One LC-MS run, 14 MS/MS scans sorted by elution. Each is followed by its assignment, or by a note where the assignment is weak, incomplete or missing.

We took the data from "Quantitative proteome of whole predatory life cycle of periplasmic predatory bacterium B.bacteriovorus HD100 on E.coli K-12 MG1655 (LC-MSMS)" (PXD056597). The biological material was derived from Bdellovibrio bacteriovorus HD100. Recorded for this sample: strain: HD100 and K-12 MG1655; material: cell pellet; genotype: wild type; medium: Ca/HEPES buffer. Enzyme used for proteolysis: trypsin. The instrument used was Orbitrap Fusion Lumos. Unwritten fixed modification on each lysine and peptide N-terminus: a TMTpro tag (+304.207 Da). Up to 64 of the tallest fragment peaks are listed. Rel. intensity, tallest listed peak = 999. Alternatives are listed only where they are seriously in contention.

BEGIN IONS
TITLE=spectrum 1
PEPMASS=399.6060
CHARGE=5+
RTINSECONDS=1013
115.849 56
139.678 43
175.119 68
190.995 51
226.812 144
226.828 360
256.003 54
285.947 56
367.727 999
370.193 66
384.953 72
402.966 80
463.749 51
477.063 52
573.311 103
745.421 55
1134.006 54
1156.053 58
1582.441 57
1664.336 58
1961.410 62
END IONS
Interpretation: not identified

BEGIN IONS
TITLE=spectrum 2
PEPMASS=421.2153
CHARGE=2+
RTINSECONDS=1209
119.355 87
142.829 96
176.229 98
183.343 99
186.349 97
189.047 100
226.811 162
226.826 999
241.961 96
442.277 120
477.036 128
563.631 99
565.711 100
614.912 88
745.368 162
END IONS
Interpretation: no confident match

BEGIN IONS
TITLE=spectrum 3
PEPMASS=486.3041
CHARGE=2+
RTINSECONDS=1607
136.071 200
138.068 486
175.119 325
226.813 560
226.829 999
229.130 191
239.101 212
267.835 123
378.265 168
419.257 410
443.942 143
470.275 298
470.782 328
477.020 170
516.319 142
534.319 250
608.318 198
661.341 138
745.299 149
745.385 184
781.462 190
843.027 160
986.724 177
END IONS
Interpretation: no peptide assigned

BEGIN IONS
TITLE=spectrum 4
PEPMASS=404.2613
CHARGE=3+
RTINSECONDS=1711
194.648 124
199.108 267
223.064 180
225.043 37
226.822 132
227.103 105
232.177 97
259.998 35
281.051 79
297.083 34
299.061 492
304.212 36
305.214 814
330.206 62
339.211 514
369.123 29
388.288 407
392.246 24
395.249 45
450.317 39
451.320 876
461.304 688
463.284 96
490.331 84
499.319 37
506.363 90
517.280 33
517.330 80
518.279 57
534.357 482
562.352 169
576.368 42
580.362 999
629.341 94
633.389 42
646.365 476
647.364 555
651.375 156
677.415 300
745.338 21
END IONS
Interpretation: unknown

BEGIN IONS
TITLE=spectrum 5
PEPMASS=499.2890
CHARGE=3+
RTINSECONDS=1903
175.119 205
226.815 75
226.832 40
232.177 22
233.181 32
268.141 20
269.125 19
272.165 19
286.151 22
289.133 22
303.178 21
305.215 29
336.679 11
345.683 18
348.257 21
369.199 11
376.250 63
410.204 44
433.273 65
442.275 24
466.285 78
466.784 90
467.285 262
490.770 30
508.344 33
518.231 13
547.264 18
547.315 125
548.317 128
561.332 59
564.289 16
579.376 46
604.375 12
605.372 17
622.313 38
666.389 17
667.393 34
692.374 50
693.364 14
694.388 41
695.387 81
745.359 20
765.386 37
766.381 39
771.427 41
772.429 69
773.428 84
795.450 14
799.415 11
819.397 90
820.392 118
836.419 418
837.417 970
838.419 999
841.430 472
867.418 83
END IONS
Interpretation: unknown

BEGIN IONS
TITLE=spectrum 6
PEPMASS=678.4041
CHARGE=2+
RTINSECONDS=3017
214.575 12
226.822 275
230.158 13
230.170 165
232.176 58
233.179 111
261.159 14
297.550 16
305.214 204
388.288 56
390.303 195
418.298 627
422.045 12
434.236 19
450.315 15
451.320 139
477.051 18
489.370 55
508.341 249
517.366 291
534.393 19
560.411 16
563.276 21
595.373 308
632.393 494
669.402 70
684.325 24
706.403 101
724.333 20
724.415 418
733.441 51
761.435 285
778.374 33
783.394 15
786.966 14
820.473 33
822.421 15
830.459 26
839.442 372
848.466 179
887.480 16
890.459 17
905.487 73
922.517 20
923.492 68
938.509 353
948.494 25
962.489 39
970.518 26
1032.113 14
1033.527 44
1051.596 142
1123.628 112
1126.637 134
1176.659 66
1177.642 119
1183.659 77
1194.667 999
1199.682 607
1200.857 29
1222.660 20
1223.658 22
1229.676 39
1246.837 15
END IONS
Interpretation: LVDESGK
Confidence: strong, 90%
PTMs: only the fixed ones
Chemical formula: C47[13C]14H104N10[15N]4O19
Error: -1.2 ppm
Protein's organism: Bdellovibrio bacteriovorus
What each peak is: [(451.32, "y1"), (508.34, "y2"), (595.37, "y3"), (724.42, "y4"), (839.44, "y5"), (938.51, "y6"), (418.30, "b1"), (517.37, "b2"), (632.39, "b3"), (761.44, "b4"), (848.47, "b5"), (905.49, "b6"), (706.40, "y4-18"), (822.42, "y5-17"), (830.46, "b5-18"), (887.48, "b6-18"), (390.30, "a1"), (489.37, "a2"), (733.44, "a4"), (820.47, "a5"), (669.40, "parent-18^2+"), (305.21, "whole tag")]

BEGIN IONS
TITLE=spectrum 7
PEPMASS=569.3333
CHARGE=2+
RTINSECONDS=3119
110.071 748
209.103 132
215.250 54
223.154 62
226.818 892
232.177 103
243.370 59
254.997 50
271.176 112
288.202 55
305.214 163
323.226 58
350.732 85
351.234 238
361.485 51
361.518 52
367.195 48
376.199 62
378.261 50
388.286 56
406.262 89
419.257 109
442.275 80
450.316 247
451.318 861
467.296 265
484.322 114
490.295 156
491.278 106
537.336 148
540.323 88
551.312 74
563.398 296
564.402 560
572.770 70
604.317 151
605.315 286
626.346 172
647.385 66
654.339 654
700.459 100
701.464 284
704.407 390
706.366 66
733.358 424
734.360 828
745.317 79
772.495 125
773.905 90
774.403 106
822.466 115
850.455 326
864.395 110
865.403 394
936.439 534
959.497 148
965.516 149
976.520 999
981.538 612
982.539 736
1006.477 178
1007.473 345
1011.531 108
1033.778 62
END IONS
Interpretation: EGYPVLR
Confidence: weak, 55%
What each peak is: [(288.20, "y2"), (484.32, "y4"), (647.39, "y5"), (704.41, "y6"), (491.28, "b2"), (654.34, "b3"), (850.46, "b5"), (271.18, "y2-17"), (467.30, "y4-17"), (406.26, "a1"), (626.35, "a3"), (822.47, "a5"), (305.21, "whole tag")]
Probably co-isolated: NADEMAAHLK (3+), giving y1 451.32, b2 490.30, y2 564.40, b3 605.32, y3 701.46, b4 734.36, y4 772.50, b5 865.40, b6 936.44, b7 1007.47

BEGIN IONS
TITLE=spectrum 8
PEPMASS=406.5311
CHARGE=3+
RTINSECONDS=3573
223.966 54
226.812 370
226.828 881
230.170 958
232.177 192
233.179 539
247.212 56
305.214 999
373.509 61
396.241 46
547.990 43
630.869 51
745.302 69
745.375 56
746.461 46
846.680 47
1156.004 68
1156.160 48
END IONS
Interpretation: no reliable match

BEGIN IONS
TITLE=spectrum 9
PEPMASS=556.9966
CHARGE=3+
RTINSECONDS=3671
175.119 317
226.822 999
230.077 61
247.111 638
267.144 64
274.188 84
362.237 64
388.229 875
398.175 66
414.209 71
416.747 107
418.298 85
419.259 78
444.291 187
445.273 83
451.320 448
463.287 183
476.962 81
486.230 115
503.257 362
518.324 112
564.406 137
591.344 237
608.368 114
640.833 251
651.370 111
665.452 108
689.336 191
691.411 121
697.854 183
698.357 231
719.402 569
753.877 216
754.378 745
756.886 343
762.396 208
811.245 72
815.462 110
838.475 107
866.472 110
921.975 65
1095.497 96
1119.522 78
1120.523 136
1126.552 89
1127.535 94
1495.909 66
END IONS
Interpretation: none found

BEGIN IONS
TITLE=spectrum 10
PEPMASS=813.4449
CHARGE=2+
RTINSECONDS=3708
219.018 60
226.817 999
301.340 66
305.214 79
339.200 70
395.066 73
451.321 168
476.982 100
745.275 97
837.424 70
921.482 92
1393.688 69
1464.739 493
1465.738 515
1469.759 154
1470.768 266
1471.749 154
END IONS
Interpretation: no peptide assigned

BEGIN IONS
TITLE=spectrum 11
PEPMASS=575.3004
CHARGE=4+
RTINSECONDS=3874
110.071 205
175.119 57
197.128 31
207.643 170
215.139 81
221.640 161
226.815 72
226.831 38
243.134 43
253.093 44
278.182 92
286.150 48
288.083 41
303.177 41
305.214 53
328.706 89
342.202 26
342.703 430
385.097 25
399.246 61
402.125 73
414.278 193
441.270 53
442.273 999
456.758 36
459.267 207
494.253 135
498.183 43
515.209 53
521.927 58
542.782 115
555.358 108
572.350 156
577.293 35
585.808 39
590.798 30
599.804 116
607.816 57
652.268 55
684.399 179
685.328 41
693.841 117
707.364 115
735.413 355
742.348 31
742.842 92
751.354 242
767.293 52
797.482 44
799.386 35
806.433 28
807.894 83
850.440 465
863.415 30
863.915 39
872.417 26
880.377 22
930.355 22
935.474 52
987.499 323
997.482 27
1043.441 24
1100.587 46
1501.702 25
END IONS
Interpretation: HIEINGDNLHDYLGVQR isolated at M+1
Confidence: strong, 90%
PTMs: only the fixed ones
Chemical formula: C94[13C]7H158N28[15N]2O31
What each peak is: [(175.12, "y1"), (303.18, "y2"), (459.27, "y4"), (572.35, "y5"), (735.41, "y6"), (850.44, "y7"), (987.50, "y8"), (494.25, "y8^2+"), (1100.59, "y9"), (607.82, "y10^2+"), (693.84, "y12^2+"), (442.27, "b1"), (221.64, "b1^2+"), (555.36, "b2"), (278.18, "b2^2+"), (684.40, "b3"), (342.70, "b3^2+"), (797.48, "b4"), (399.25, "b4^2+"), (286.15, "y2-17"), (685.33, "y12-17^2+"), (742.35, "y13-17^2+"), (590.80, "b8-17^2+"), (414.28, "a1"), (215.14, "int IE-28"), (243.13, "int IE"), (253.09, "int HD"), (110.07, "Imm-H"), (305.21, "whole tag")]

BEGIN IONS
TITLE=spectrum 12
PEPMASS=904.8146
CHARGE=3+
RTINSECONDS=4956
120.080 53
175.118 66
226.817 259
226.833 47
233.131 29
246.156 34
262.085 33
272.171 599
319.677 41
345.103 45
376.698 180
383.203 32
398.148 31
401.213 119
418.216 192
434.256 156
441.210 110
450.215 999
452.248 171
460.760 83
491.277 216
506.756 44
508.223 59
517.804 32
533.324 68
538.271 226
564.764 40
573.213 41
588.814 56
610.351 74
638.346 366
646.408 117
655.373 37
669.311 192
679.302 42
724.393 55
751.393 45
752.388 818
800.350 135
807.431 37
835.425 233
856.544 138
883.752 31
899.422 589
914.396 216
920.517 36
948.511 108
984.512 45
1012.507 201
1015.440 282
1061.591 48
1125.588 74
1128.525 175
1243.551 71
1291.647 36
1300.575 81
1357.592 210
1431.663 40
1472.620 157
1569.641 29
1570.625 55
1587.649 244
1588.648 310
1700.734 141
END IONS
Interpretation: VEIPLPGTGLGSEEDEQAQLVAR
Confidence: weak, 45%
What each peak is: [(175.12, "y1"), (246.16, "y2"), (1431.66, "y13"), (533.32, "b2"), (646.41, "b3"), (856.54, "b5"), (1012.51, "y9-17"), (506.76, "y9-17^2+")]
Probably co-isolated: EGFNM[Oxidation]ILDDGGDLTNMMHEPR (3+), giving y2 272.17, y3 401.21, b2 491.28, y4 538.27, b3 638.35, y5 669.31, b4 752.39, y6 800.35, b5 899.42, y7 914.40, y8 1015.44, b7 1125.59, y9 1128.53, y10 1243.55, y11 1300.58, y12 1357.59, y13 1472.62, y14 1587.65, y15 1700.73

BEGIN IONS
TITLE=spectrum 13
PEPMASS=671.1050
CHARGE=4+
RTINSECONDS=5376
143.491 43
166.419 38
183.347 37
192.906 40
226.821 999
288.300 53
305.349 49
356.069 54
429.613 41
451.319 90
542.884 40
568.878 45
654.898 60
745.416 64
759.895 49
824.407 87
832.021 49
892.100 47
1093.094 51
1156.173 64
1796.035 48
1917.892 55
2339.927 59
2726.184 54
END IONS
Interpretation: no peptide assigned

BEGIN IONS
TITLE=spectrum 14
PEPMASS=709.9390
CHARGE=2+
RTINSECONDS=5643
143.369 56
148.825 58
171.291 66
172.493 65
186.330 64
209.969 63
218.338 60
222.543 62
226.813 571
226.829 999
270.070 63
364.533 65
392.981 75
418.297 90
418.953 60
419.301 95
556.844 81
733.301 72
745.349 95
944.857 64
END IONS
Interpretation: not identified